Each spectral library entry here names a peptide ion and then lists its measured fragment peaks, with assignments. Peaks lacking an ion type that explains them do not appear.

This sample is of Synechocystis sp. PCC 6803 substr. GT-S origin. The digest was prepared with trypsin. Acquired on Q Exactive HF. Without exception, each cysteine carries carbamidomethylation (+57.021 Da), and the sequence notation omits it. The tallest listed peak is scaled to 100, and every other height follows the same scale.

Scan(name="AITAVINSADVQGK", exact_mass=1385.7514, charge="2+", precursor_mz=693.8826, mz=[129.102, 143.118, 145.097, 147.112, 157.133, 171.113, 173.092, 185.128, 186.124, 204.134, 213.160, 215.139, 268.165, 272.160, 284.197, 286.176, 314.183, 315.167, 329.219, 332.192, 339.203, 357.213, 385.244, 388.144, 428.287, 431.261, 438.271, 456.282, 546.288, 569.364, 600.300, 617.325, 684.871, 685.373, 704.356, 801.375, 818.399, 913.469, 914.456, 931.484, 1013.524, 1030.552, 1101.591, 1185.602, 1202.634], intensity=[3, 5, 6, 4, 47, 4, 22, 39, 3, 20, 4, 2, 25, 30, 3, 28, 5, 9, 5, 22, 54, 44, 7, 3, 12, 17, 13, 41, 13, 7, 4, 17, 3, 3, 28, 12, 77, 3, 11, 100, 4, 38, 17, 3, 22], annotation=["y1-18", "internal-AV-28", "internal-TA-28", "y1", "a2", "internal-AV", "internal-TA", "b2", "y2-18", "y2", "internal-VI", "internal-IT", "b3-18", "internal-TAV", "internal-AVI", "b3", "y3-18", "y3-17", "a4", "y3", "b4-18", "b4", "internal-ITAV", "internal-NSAD", "a5", "y4", "b5-18", "b5", "y5", "b6", "y6-17", "y6", "precursor-18^2", "precursor-17^2", "y7", "y8-17", "y8", "y9-18", "y9-17", "y9", "y10-17", "y10", "y11", "y12-17", "y12"])
Certainty: near certain, 99%

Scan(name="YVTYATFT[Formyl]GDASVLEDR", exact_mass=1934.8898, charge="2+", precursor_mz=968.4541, mz=[136.076, 175.119, 235.143, 263.139, 336.155, 346.176, 364.187, 419.191, 514.265, 532.276, 961.459, 1072.487, 1090.499, 1237.572, 1338.618, 1409.655], intensity=[42, 25, 38, 30, 19, 32, 36, 34, 32, 100, 32, 34, 37, 64, 97, 57], annotation=["imm. Y", "y1", "a2", "b2", "internal-TYA", "b3-18", "b3", "y3", "y4-18", "y4", "y9", "y10-18", "y10", "y11", "y12", "y13"])
Certainty: very likely, 85%

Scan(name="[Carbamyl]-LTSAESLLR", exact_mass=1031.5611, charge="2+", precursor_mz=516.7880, mz=[84.045, 86.097, 129.102, 157.097, 159.076, 175.119, 230.151, 240.134, 258.144, 288.121, 288.203, 327.167, 398.203, 401.285, 429.737, 488.319, 617.359, 688.398, 757.423, 775.429, 840.451, 858.454, 876.477], intensity=[4, 75, 100, 75, 5, 26, 4, 21, 18, 3, 6, 19, 11, 10, 11, 39, 55, 48, 3, 85, 6, 4, 74], annotation=["imm. E-18", "imm. L/I", "a1", "b1", "internal-SA", "y1", "a2", "b2-18", "b2", "internal-SAE", "y2", "b3-18", "b4-18", "y3", "y8-18^2", "y4", "y5", "y6", "y7-18", "y7", "b8-18", "b8", "y8"])
Certainty: very likely, 85%

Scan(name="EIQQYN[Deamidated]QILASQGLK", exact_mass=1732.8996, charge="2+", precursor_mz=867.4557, mz=[136.075, 147.112, 215.139, 216.097, 225.123, 242.150, 243.132, 244.092, 257.124, 317.218, 353.181, 370.208, 371.190, 407.158, 428.251, 445.277, 481.242, 499.252, 532.308, 603.346, 644.305, 662.320, 673.361, 716.429, 737.391, 737.888, 746.397, 829.512, 957.572, 1000.479, 1072.599, 1217.655, 1235.665, 1346.705, 1363.730], intensity=[18, 13, 35, 4, 25, 12, 8, 5, 41, 20, 57, 14, 23, 6, 5, 4, 24, 16, 44, 50, 17, 13, 4, 60, 21, 32, 4, 44, 17, 6, 100, 4, 65, 19, 21], annotation=["imm. Y", "y1", "a2", "internal-SQ", "b2-18", "internal-IQ", "b2", "internal-N[Deamidated]Q", "internal-QQ", "y3", "b3-18", "internal-IQQ", "b3", "internal-QYN[Deamidated]", "y4-17", "y4", "b4-18", "b4", "y5", "y6", "b5-18", "b5", "y12-18^2", "y7", "y13-18^2", "y13-17^2", "y13^2", "y8", "y9", "b8-18", "y10", "y11-18", "y11", "y12-17", "y12"])
Certainty: near certain, 98%